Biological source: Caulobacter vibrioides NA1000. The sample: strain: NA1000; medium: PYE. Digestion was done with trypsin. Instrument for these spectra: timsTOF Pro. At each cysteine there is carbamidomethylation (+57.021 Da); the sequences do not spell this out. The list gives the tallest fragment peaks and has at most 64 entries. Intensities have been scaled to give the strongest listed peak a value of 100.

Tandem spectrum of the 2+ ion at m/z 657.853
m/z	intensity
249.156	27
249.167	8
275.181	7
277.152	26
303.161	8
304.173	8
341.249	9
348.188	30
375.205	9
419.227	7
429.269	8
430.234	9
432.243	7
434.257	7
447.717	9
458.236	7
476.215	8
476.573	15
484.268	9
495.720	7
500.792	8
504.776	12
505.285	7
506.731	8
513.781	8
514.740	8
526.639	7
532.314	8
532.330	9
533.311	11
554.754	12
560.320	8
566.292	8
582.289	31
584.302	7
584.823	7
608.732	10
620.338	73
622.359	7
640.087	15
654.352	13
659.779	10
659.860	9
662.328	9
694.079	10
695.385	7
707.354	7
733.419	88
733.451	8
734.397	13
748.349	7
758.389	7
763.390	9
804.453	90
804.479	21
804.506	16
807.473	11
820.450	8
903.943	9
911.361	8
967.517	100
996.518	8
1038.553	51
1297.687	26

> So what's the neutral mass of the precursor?
1313.691 Da, obtained as 2 × (m/z − 1.00728).

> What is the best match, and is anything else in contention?
YLAYALSTIGSR (0.99)

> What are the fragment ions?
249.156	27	a2
249.167	8	?
275.181	7	?
277.152	26	b2
303.161	8	?
304.173	8	?
341.249	9	?
348.188	30	b3
375.205	9	?
419.227	7	LAYA internal
429.269	8	?
430.234	9	?
432.243	7	?
434.257	7	?
447.717	9	?
458.236	7	?
476.215	8	?
476.573	15	?
484.268	9	y9++
495.720	7	?
500.792	8	?
504.776	12	?
505.285	7	?
506.731	8	?
513.781	8	?
514.740	8	?
526.639	7	?
532.314	8	?
532.330	9	?
533.311	11	y5
554.754	12	?
560.320	8	?
566.292	8	?
582.289	31	b5
584.302	7	?
584.823	7	?
608.732	10	?
620.338	73	y6
622.359	7	?
640.087	15	?
654.352	13	?
659.779	10	?
659.860	9	?
662.328	9	?
694.079	10	?
695.385	7	b6
707.354	7	?
733.419	88	y7
733.451	8	?
734.397	13	?
748.349	7	?
758.389	7	?
763.390	9	?
804.453	90	y8
804.479	21	?
804.506	16	?
807.473	11	?
820.450	8	?
903.943	9	?
911.361	8	?
967.517	100	y9
996.518	8	?
1038.553	51	y10
1297.687	26	?

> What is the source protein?
DNA topoisomerase 4 subunit A (parC, O54478), residues 31 to 42.

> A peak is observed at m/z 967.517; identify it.
It is y9 at m/z 967.517: the last 9 residues (YALSTIGSR), charge 1+.